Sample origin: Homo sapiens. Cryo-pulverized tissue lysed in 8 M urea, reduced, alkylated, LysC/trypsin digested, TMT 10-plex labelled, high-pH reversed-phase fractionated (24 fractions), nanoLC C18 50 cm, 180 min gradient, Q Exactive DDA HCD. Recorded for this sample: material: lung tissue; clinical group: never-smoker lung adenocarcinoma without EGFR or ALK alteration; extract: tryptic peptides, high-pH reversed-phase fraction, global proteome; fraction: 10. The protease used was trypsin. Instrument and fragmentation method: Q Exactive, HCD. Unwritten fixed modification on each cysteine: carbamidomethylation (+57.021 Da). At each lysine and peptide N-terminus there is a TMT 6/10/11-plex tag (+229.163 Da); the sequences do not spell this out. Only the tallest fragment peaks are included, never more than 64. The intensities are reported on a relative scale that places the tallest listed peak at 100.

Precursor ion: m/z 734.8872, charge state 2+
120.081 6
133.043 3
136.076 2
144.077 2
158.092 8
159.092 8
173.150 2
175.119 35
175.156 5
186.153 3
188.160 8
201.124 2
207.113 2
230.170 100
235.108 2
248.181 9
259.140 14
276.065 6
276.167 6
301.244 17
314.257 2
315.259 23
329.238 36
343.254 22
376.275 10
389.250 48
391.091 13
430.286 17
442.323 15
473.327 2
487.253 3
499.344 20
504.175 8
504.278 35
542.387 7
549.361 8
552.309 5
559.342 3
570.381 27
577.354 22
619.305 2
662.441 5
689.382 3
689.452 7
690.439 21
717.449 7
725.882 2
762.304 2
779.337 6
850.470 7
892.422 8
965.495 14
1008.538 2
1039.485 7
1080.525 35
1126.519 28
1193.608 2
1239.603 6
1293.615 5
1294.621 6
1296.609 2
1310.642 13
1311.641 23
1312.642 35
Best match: ISFLCDDLTR
Confidence: almost certain, 99%
PTMs: only the fixed ones; Molecular formula: C61[13C]4H106N15[15N]O20S; Calculated mass: 1467.7595 Da; Backbone bonds with an ion: 9 of 9; Source protein: CUB domain-containing protein 1 (CDCP1, Q9H5V8); Location: 397-406; Observed mass: 1467.760 Da; Residues whose order the peaks leave open: none
Fragment ions:
175.119: y1
276.167: y2
389.250: y3
504.278: y4
619.305: y5
779.337: y6
892.422: y7
1039.485: y8
1126.519: y9
343.254: b1
430.286: b2
577.354: b3
690.439: b4
850.470: b5
965.495: b6
1080.525: b7
1193.608: b8
158.092: y1-NH3
259.140: y2-NH3
487.253: y4-NH3
762.304: y6-NH3
559.342: b3-H2O
315.259: a1
549.361: a3
662.441: a4
725.882: precursor-H2O²⁺
207.113: internal SF-CO
235.108: internal SF
276.065: internal CD
391.091: internal CDD
504.175: internal LCDD
120.081: imm(F)
133.043: imm(C(cam))
230.170: tag ion